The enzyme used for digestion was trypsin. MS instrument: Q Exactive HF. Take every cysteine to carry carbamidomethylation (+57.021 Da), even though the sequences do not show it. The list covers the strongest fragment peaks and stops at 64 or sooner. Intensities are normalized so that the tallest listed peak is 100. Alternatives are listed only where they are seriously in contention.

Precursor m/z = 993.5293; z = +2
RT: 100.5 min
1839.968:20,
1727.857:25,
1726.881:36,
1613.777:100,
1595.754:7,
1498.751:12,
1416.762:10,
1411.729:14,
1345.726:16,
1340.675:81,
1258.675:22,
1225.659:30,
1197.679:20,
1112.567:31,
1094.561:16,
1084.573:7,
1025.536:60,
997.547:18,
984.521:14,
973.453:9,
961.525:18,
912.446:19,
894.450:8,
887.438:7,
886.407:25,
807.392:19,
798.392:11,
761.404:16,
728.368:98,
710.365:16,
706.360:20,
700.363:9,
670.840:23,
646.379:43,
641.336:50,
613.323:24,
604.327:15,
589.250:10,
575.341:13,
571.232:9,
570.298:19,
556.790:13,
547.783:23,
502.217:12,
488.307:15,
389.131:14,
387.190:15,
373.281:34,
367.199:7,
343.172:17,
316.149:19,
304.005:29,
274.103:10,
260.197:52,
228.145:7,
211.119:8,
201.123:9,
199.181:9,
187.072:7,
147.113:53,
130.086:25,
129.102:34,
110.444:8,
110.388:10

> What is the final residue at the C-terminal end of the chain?
Lysine, K.

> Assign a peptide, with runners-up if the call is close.
ARDNLASPSLSIDASDLIK
How sure: 0.99

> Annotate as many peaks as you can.
- 1613.78: b16
- 728.37: b7
- 1340.68: b13
- 1025.54: b10
- 147.11: y1
- 260.20: y2
- 641.34: b6
- 646.38: y6
- 1726.88: b17
- 129.10: y1-H2O
- 373.28: y3
- 1112.57: b11
- 1225.66: b12
- 130.09: y1-NH3
- 613.32: b12++
- 670.84: b13++
- 547.78: b11-H2O++
- 1258.68: y12
- 706.36: b14++
- 1839.97: b18
- 570.30: b5
- 316.15: int(SID)
- 807.39: b16++
- 912.45: b9
- 997.55: a10
- 961.53: y9
- 343.17: b3
- 710.37: b7-H2O
- 1094.56: b11-H2O
- 1345.73: y13
- 761.40: y7
- 387.19: int(SIDA)
- 604.33: b12-H2O++
- 488.31: y4
- 984.52: p-H2O++
- 389.13: int(DASD)
- 1411.73: b14
- 556.79: b11++
- 575.34: y5
- 1498.75: b15
- 798.39: b16-H2O++
- 1416.76: y14
- 274.10: int(DAS)
- 201.12: int(SL)
- 700.36: y14-NH3++
- 894.45: b9-H2O
- 211.12: b2-NH3
- 228.15: b2
- 1084.57: a11
- 1595.75: b16-H2O
- 187.07: int(DA)

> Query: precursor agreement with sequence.
That is an error of +0.6 ppm, since the calculated m/z is 993.5287.